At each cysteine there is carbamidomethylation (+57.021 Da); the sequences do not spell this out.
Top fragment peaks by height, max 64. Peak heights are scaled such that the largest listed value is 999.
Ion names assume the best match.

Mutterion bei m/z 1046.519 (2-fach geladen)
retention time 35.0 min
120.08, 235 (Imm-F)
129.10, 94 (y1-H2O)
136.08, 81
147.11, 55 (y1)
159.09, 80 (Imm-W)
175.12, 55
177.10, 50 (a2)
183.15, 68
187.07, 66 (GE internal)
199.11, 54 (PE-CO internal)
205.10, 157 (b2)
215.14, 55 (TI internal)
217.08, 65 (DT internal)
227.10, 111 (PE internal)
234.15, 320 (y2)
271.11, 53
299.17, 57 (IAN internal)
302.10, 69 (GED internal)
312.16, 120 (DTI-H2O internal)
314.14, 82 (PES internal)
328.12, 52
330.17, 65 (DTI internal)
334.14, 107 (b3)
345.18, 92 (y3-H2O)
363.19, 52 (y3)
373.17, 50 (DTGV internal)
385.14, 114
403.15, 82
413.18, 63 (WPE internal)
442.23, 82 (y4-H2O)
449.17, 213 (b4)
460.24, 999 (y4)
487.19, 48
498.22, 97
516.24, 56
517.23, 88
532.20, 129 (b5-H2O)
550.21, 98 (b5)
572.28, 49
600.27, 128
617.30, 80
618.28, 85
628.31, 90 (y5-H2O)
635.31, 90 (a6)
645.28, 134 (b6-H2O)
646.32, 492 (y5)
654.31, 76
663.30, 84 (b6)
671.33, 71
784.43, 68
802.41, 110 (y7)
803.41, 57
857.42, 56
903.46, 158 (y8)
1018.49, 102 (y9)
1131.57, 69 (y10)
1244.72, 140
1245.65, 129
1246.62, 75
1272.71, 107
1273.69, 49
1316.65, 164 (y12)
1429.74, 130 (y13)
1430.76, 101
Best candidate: FGEDTIIANLDTGVWPESK
Match confidence: 0.99
Other candidates: nothing close
Modified residues: none; Calculated monoisotopic mass: 2091.0161 Da; Bond coverage: 15 of 18; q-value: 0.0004; Order not shown by the fragments: F1-G2, A8-N9, G13-V14

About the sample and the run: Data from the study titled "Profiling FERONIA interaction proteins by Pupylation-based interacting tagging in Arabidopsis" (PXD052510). Sample from Arabidopsis thaliana. The study profiles proteins interacting with the receptor kinase FERONIA in Arabidopsis using pupylation-based proximity tagging (PUP-IT) with FLAG-PupE enrichment. Protoplasts transiently expressing FER-PafA (or PafA alone) and seedlings or flowers of an estradiol-inducible PUP-IT FER transgenic line (estradiol versus DMSO) were analysed in triplicate. Experimental condition: strain: Col-0; extract: anti-FLAG immunoprecipitation of pupylated proteins. Enzymatic digestion was performed using trypsin. Run on Orbitrap Fusion Lumos, fragmented with HCD.